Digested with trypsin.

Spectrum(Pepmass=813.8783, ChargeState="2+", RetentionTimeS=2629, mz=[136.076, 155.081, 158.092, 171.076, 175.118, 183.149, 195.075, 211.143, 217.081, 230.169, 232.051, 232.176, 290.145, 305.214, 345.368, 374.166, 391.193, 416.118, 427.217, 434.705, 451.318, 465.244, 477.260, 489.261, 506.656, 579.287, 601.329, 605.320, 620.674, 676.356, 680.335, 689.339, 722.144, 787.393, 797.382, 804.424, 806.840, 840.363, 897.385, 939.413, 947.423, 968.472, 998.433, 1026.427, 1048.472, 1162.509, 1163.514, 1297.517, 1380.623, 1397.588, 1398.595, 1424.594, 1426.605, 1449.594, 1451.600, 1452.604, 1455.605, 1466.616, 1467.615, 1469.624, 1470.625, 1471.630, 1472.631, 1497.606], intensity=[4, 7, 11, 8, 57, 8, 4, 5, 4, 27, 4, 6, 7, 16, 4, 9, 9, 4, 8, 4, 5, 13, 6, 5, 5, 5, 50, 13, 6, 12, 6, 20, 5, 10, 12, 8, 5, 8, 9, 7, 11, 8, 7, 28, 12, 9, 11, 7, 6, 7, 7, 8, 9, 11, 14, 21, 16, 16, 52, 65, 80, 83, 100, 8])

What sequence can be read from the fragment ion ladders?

Precursor at m/z 813.8783 and 2+, hence neutral mass 1625.742 Da.

The y-ion series, read from the C-terminus, with a start of 19.018 (water plus a proton):
y1 175.118: +156.100 = R
y2 290.145: +115.027 = D
y3 391.193: +101.048 = T
y5 601.329: +210.136 = a gap that fits L/I + P (order open)
y? 787.393: +186.064 = a gap that fits W, or A + D, or E + G (order open)
y? 947.423: +160.030 = C(+57.02)
y? 1048.472: +101.049 = T
y? 1162.509: +114.037 = N
Difference between MH+ and the last y ion: 464.24 = C(+57.02) with the terminal +304.21

For the b series, read from the N-terminus and start from a proton (1.007):
b1 465.244: +464.237 = C(+57.02) with the terminal +304.21
b2 579.287: +114.043 = N
b3 680.335: +101.048 = T
b4 840.363: +160.028 = C(+57.02)
b5 897.385: +57.022 = G
b6 1026.427: +129.042 = E

So far the sequence reads (+304.21)-C(+57.02)NTC(+57.02)GE[210.136]TDR, with masses in place of the unread parts.

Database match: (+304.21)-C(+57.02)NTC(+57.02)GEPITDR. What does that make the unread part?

210.136 = PI (calculated 210.137)
Peptide mass: 1625.746 Da (calculated).

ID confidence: 0.99
Peak assignments: 175.118 is y1 +R, 290.145 is y2 +D, 391.193 is y3 +T, 601.329 is y5 +PI, 787.393 is y7 +GE, 947.423 is y8 +C(+57.02), 1048.472 is y9 +T, 1162.509 is y10 +N, 465.244 is b1 +(+304.21)-C(+57.02), 579.287 is b2 +N, 680.335 is b3 +T, 840.363 is b4 +C(+57.02), 897.385 is b5 +G, 1026.427 is b6 +E, 158.092 is y1-NH3, 374.166 is y3-NH3, 998.433 is a6, 427.217 is int. PITD, 305.214 is cleaved tag, 1163.514 is y10+i